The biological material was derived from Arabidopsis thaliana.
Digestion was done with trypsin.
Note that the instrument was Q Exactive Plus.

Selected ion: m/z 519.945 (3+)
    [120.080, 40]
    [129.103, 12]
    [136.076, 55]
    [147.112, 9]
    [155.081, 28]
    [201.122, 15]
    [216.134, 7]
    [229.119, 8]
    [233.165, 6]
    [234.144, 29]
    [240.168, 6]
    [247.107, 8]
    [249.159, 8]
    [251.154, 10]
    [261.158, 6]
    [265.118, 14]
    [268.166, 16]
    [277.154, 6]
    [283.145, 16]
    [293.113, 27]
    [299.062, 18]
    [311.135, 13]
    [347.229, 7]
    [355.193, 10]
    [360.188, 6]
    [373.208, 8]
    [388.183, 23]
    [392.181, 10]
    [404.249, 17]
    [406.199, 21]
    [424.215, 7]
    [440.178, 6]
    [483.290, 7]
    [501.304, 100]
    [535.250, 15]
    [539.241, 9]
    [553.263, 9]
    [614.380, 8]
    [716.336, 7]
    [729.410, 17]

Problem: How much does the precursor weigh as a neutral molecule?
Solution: 1556.813 Da, found by subtracting 1.00728 from the m/z and multiplying the difference by 3.

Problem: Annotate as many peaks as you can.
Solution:
y1 +K 147.112
y2 +S 234.144
y3 +I 347.229
y4 +G 404.249
y5 +P 501.304
y5 2+ 251.154
y6 +I 614.380
y7 +D 729.410
b2 +EY 293.113
b3 +I 406.199
b4 +F 553.263
b5 +Y 716.336
y1-H2O 129.103
y2-H2O 216.134
y5-H2O 483.290
b3-H2O 388.183
b4-H2O 535.250
a2 265.118
int PG 155.081
int IS 201.122
int LD 229.119
int IF-CO 233.165
int YI-CO 249.159
int IF 261.158
int IPG 268.166
int YI 277.154
int FY-CO 283.145
int FY 311.135
int YLD 392.181
immonium F 120.080
immonium Y 136.076

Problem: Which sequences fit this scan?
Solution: EYIFYLDIPGISK
Estimated probability: 99%

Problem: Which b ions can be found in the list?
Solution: b2, b3, b4 and b5.

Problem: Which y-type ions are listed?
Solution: y1, y2, y3, y4, y5, y6 and y7.